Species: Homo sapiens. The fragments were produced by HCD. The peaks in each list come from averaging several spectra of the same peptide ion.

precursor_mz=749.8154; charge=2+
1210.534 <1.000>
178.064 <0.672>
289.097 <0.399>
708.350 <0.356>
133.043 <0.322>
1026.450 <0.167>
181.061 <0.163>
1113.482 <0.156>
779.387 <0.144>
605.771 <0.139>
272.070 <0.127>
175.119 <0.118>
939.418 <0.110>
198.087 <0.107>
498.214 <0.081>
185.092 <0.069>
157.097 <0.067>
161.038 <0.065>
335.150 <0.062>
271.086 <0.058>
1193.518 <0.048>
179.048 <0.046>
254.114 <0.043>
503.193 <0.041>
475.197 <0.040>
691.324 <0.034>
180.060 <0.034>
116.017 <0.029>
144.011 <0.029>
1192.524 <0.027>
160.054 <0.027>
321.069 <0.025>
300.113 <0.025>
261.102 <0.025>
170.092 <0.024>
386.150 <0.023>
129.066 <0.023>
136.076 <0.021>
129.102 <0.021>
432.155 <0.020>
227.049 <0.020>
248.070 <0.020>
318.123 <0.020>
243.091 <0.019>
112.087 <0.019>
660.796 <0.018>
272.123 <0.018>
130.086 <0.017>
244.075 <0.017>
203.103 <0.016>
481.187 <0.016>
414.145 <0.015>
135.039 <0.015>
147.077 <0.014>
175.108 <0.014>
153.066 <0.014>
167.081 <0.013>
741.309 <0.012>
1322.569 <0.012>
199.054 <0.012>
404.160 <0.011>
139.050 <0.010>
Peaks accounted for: 175.12 y1 +R, 335.15 y2 +C(+57.02), 498.21 y3 +Y, 708.35 y5 +PI, 779.39 y6 +A, 939.42 y7 +C(+57.02), 1026.45 y8 +S, 1113.48 y9 +S, 1210.53 y10 +P, 605.77 y10 2+, 289.10 b2 +C(+57.02)Q, 386.15 b3 +P, 318.12 y2-NH3, 481.19 y3-NH3, 691.32 y5-NH3, 1192.52 y10-H2O, 1193.52 y10-NH3, 660.80 y11-H2O 2+, 271.09 b2-H2O, 272.07 b2-NH3, 133.04 a1, 261.10 a2, 741.31 precursor-NH3 2+, 157.10 internal PS-CO, 167.08 internal PS-H2O, 185.09 internal PS, 248.07 internal SC(+57.02), 254.11 internal PSS-H2O, 272.12 internal PSS, 432.16 internal PSSC(+57.02), 503.19 internal PSSC(+57.02)A, 112.09 imm. R-NH3, 136.08 imm. Y
Proposed peptide: C(+57.02)QPSSC(+57.02)APIYC(+57.02)R [confident]
Share of listed intensity explained: 71%
Source protein: Keratin-associated protein 9-7 (KRTAP9-7, A8MTY7)
Protein's organism: Homo sapiens
Stretches of unproven order: C1-Q2, P8-I9